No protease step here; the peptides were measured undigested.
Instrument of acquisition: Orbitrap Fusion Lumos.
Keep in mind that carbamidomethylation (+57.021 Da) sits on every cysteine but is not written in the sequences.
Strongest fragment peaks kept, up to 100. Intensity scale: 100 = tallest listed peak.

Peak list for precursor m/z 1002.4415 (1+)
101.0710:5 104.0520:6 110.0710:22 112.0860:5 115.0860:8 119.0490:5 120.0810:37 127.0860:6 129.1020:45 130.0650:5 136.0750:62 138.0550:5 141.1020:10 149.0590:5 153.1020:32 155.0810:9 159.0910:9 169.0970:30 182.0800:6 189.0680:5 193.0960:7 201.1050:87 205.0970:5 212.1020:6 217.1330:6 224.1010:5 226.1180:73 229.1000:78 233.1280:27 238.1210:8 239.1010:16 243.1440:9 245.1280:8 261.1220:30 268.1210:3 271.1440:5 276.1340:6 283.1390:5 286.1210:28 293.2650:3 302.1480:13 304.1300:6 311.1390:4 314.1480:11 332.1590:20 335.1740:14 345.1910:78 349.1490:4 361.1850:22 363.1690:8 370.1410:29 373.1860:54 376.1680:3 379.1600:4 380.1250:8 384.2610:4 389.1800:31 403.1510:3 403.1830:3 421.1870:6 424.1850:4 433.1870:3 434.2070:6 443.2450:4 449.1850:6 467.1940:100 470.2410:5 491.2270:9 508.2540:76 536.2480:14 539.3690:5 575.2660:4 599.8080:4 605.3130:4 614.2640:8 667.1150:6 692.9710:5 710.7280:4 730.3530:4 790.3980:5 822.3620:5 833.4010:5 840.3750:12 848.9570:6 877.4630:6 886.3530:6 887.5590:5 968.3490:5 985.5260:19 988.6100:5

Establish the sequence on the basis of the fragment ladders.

The precursor appears at m/z 1002.4415 with charge 1+; its neutral mass is 1001.434 Da.

y-ion series, C-terminus onward, starting at 19.018 (water plus a proton):
y1 182.0800: +163.0622 = Y
y2 239.1010: +57.0210 = G
y3 370.1410: +131.0400 = M
y4 467.1940: +97.0530 = P
y5 614.2640: +147.0700 = F
Going from the last y ion to the whole peptide (MH+): 388.18 = a stretch of undetermined residues

b series, N-terminal end first, starting from the mass of a proton (1.007):
b2 261.1220: +260.1147 = perhaps L/I + M(+15.99), or P + Y (order unknown)
b3 332.1590: +71.0370 = A
b4 389.1800: +57.0210 = G
b5 536.2480: +147.0680 = F

What the steps support is (260.1147 Da)AGFPMGY; they leave the rest open.

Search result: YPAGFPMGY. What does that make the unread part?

260.1147 Da is YP, whose residues add up to 260.116.
The whole peptide comes to 1001.432 Da, against 1001.434 measured.

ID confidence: confident
Interpreted peaks: 467.1940: y4 | 508.2540: a5 | 226.1180: internal-PAG | 136.0750: imm Y | 373.1860: internal-PAGF | 120.0810: imm F | 389.1800: b4 | 261.1220: b2 | 370.1410: y3 | 286.1210: internal-PMG | 233.1280: a2 | 361.1850: a4 | 332.1590: b3 | 239.1010: y2 | 536.2480: b5 | 302.1480: internal-GFP | 614.2640: y5 | 182.0800: y1 | 104.0520: imm M | 449.1850: y4-H2O | 276.1340: internal-AGF | 470.2410: internal-PAGFP | 376.1680: internal-FPM | 433.1870: internal-GFPM